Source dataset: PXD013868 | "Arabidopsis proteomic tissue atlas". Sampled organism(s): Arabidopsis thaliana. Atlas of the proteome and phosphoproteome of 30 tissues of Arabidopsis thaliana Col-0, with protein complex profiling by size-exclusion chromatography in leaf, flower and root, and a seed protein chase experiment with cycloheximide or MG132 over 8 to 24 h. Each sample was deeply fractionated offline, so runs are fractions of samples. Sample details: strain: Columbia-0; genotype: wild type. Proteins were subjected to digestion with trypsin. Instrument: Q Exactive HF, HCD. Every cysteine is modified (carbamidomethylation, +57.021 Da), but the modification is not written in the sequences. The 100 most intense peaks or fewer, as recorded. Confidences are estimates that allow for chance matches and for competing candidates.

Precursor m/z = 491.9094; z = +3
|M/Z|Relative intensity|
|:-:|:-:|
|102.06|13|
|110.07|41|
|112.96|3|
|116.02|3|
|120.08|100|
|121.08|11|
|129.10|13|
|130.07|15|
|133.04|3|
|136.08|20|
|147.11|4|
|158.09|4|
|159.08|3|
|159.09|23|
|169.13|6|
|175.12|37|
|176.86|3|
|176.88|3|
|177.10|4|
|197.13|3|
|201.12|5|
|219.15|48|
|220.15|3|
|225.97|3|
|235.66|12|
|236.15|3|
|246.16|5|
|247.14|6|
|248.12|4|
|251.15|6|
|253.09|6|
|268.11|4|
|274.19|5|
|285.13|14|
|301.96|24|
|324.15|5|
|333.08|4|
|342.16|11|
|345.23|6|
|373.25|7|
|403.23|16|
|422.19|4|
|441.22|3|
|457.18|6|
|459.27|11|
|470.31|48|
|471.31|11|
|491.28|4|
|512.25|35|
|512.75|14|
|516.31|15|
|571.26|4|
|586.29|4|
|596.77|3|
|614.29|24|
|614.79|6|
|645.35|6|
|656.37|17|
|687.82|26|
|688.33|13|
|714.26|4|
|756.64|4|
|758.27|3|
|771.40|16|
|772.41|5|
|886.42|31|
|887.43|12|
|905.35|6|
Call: VFGFHDDGEPVVR (99%)
PTMs: none | Chemical formula: C67H96N18O20 | Calculated monoisotopic mass: 1472.7048 Da | Measured neutral mass: 1472.706 Da | Residues whose order the peaks leave open: G3-F4, G8-E9
Peaks accounted for:
| m/z | ion |
|---|---|
| 175.12 | y1 |
| 274.19 | y2 |
| 373.25 | y3 |
| 470.31 | y4 |
| 235.66 | y4++ |
| 656.37 | y6 |
| 771.40 | y7 |
| 886.42 | y8 |
| 512.25 | y9++ |
| 614.29 | y11++ |
| 687.82 | y12++ |
| 247.14 | b2 |
| 158.09 | y1-NH3 |
| 219.15 | a2 |
| 169.13 | internal PV-CO |
| 197.13 | internal PV |
| 253.09 | internal HD |
| 285.13 | internal FH |
| 342.16 | internal GFH |
| 457.18 | internal GFHD |
| 102.06 | imm(E) |
| 110.07 | imm(H) |
| 120.08 | imm(F) |
| 121.08 | imm(F) isotope |
| 220.15 | a2 isotope |
| 471.31 | y4 isotope |
| 512.75 | y9++ isotope |
| 614.79 | y11++ isotope |
| 688.33 | y12++ isotope |
| 772.41 | y7 isotope |
| 887.43 | y8 isotope |